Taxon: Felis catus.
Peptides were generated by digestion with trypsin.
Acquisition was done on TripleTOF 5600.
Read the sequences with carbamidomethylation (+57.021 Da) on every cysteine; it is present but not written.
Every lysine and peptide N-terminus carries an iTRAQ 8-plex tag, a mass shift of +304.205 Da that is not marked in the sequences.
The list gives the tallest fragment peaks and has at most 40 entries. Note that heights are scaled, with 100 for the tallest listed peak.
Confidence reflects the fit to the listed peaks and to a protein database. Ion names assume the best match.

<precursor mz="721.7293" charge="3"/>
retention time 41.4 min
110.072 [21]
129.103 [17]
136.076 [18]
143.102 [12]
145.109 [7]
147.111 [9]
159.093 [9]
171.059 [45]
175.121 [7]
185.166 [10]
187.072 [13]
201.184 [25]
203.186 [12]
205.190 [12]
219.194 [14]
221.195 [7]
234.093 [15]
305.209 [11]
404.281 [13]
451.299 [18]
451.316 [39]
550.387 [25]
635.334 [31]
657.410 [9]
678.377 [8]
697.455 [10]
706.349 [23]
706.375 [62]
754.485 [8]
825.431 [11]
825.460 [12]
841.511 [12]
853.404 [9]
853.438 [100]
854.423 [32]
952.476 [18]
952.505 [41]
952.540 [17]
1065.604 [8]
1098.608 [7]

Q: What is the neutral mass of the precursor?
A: Neutral mass: 2162.166 Da; formula: (m/z − 1.00728) × 3.

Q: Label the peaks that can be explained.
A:
451.32  y1
550.39  y2
697.46  y3
754.49  y4
841.51  y5
1098.61  y8
635.33  b4
706.38  b5
853.44  b6
952.51  b7
1065.60  b8
678.38  a5
187.07  GE internal

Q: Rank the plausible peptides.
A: SGGEAFVLGEASGFVK (0.90)

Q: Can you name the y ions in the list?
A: y1, y2, y3, y4, y5 and y8.